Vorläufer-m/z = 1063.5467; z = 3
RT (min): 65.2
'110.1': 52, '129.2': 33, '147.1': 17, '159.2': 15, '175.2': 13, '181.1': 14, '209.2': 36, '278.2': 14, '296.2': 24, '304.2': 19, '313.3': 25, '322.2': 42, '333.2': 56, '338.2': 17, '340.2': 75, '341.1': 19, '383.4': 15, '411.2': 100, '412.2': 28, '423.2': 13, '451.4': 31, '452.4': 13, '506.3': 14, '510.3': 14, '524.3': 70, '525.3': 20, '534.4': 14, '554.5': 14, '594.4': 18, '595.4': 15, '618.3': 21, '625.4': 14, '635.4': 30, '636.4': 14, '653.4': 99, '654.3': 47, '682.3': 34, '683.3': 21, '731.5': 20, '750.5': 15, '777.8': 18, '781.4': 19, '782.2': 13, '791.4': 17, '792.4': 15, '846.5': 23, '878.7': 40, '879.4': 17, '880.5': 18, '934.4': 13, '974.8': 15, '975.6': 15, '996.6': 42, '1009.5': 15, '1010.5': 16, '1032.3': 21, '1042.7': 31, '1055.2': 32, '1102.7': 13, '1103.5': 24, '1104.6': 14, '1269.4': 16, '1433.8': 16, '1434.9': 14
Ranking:
#1 TTHALEPSKPLAHDEKPITIEVVSM[+15.9949]DWK, probability 90%
Modified residues: oxidation on M25
Calculated monoisotopic mass: 3187.6224 Da
Backbone bonds with an ion: 12 of 27
Observed mass: 3187.618 Da
Residues the ladder does not order: P7-K16, P17-I20, S24-D26
Marked peaks: 411.2 (b(4)), 653.4 (b(6)), 340.2 (b(3)), 524.3 (b(5)), 333.2 (y(2)), 110.1 (H immonium), 654.3 (b(6) M+1), 322.2 (b(3)-18), 996.6 (y(26)^3), 878.7 (b(16)^2), 682.3 (y(5)), 129.2 (y(1)-18), 1055.2 (y(18)-18^2), 412.2 (b(4) M+1), 525.3 (b(5) M+1), 781.4 (y(6)), 880.5 (y(7)), 147.1 (y(1)), 1433.8 (y(12)), 1009.5 (y(8)), 159.2 (W immonium), 625.4 (a(6)), 1434.9 (y(12) M+1), 506.3 (b(5)-18), 175.2 (a(2))

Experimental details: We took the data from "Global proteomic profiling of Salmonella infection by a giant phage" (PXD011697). The sample: organism: Salmonella enterica serovar Typhimurium; material: cells; medium: M9CA medium with glucose. The proteins had been digested by trypsin. Tandem mass spectra were obtained on Orbitrap Fusion Lumos. Low-resolution MS/MS; allow 0.5 m/z on fragment masses.